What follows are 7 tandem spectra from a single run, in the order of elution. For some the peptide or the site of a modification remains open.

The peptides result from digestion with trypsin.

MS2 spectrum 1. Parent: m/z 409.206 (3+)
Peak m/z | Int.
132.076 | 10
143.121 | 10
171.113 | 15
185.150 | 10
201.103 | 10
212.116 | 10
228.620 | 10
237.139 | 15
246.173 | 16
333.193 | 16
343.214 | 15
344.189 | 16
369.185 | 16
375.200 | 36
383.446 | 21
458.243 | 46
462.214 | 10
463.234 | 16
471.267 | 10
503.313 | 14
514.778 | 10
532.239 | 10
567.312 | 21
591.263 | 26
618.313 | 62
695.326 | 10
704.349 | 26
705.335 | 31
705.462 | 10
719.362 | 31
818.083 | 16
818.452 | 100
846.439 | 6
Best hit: unassigned

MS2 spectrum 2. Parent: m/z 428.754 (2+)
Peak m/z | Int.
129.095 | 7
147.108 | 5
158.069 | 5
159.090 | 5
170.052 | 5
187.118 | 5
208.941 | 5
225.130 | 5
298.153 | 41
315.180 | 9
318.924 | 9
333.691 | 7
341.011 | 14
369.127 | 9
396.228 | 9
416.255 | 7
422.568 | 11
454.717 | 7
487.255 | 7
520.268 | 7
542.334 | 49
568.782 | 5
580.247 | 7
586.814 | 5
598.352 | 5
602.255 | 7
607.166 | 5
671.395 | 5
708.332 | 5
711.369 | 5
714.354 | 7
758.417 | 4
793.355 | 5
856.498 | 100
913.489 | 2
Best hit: unassigned

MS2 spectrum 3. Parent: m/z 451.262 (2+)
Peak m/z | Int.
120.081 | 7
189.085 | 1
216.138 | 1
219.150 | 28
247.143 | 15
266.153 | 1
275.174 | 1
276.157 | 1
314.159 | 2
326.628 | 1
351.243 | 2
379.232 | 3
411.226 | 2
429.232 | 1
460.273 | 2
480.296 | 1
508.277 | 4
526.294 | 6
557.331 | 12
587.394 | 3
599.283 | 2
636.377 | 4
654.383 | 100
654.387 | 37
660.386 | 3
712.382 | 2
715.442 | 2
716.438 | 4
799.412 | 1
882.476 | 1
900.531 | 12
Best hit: FVPPALEK via the M+1 peak 80%; something unlisted 20%
Fragment annotation:
  120.081 immonium F
  219.150 a2
  247.143 b2
  266.153 PPA internal
  276.157 y2
  379.232 PPAL internal
  411.226 PALE internal
  460.273 y4
  508.277 PPALE internal
  557.331 y5
  636.377 y6-H2O
  654.383 y6
  900.531 precursor

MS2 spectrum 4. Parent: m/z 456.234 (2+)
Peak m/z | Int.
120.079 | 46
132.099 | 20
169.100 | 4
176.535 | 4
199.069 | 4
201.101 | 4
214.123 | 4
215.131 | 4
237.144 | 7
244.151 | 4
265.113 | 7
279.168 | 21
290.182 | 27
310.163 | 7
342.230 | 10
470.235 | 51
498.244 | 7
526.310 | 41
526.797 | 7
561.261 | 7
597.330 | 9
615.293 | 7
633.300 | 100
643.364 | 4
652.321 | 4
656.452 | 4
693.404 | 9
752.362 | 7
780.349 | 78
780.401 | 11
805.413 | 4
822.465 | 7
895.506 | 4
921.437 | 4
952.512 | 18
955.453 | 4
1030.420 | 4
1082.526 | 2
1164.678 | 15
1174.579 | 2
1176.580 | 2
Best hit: RTPDYFL 50%; something unlisted 50%
Fragment annotation:
  120.079 immonium F
  132.099 y1
  279.168 y2
  470.235 b4
  615.293 b5-H2O
  633.300 b5
  752.362 a6
  780.349 b6

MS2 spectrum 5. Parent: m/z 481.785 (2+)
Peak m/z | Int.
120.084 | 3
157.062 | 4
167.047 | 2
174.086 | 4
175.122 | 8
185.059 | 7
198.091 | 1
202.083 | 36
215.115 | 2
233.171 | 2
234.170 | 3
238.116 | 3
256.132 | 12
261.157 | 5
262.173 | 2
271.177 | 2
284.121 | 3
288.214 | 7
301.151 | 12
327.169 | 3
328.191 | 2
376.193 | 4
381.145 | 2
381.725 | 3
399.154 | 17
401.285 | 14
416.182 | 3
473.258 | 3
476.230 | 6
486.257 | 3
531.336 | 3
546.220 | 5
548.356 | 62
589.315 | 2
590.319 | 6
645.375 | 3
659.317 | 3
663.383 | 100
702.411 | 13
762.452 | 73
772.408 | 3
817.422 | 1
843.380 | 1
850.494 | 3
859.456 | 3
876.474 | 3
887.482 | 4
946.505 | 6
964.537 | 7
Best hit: TVVDFLLR 95%
Fragment annotation:
  120.084 immonium F
  175.122 y1
  261.157 FL internal
  271.177 y2-NH3
  288.214 y2
  376.193 DFL internal
  381.725 y6++
  401.285 y3
  473.258 precursor-NH3++
  531.336 y4-NH3
  548.356 y4
  645.375 y5-H2O
  663.383 y5
  762.452 y6

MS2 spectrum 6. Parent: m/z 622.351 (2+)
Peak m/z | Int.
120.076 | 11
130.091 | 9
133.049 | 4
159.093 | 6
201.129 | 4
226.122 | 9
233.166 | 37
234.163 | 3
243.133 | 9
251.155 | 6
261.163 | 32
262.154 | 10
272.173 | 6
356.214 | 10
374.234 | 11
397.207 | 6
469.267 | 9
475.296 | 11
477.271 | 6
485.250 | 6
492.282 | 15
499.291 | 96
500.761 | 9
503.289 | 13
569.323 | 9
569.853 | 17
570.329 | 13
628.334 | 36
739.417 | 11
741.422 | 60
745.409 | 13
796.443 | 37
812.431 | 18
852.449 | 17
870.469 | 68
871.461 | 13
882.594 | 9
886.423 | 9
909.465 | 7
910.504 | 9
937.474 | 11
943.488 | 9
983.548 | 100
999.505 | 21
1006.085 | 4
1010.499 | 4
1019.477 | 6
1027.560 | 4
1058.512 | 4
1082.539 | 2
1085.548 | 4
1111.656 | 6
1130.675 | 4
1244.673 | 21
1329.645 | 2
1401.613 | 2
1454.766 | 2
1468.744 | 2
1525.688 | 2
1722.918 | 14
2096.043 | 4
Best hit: LFLELEPQVR 80%; something unlisted 20%
Fragment annotation:
  226.122 PQ internal
  233.166 a2
  243.133 LE internal
  261.163 b2
  356.214 LEL internal
  374.234 b3
  475.296 a4
  492.282 y8++
  499.291 y4
  503.289 b4
  628.334 y5
  741.422 y6
  745.409 b6
  852.449 y7-H2O
  870.469 y7
  871.461 y7 iso1
  983.548 y8

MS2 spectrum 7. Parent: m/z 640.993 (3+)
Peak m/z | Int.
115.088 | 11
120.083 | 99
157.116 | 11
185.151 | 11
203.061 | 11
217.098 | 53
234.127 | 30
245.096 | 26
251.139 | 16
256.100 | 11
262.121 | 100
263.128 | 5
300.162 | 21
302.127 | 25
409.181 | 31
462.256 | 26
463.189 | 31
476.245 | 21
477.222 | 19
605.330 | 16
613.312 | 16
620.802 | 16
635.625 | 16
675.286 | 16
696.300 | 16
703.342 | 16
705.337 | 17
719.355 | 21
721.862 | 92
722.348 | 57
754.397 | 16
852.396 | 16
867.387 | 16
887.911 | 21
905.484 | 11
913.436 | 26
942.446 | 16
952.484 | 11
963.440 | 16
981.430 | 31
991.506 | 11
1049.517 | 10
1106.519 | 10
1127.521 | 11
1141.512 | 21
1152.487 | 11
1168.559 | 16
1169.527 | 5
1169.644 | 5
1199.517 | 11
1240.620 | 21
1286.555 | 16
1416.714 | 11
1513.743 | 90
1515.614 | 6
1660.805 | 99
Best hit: unassigned